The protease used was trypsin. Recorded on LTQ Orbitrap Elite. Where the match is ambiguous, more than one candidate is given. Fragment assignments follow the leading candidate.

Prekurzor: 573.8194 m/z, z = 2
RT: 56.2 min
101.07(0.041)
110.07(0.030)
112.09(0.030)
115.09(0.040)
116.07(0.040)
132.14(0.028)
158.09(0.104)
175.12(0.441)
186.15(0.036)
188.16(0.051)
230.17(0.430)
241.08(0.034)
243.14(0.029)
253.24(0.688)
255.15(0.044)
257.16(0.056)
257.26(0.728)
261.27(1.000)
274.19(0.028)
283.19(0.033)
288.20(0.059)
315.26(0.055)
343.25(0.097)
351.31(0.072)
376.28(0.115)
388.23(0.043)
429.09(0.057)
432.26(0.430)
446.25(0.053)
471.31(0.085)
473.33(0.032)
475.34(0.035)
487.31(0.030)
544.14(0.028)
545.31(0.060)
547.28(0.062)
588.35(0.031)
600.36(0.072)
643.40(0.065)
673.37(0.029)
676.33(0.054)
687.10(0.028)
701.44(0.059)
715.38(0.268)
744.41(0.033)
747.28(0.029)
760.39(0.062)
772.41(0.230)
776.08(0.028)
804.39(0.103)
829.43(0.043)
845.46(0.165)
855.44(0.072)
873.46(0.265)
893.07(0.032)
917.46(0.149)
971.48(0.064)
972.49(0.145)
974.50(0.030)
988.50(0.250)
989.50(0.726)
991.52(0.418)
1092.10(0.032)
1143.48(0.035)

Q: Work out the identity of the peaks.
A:
mz,ion
101.07,Imm-Q
112.09,Imm-R-NH3
158.09,y1-NH3
175.12,y1
230.17,intact tag
257.16,y2-NH3
274.19,y2
315.26,a1
343.25,b1
432.26,y4
471.31,b2
547.28,y5
600.36,b3
676.33,y6
715.38,b4
744.41,a5
772.41,b5
804.39,y7
845.46,a6
855.44,b6-H2O
873.46,b6

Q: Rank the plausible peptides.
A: [TMT6plex]-LQEDGTVR
Assignment confidence: near certain, 99%

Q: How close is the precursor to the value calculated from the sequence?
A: Calc. m/z 573.8194, error -0.1 ppm.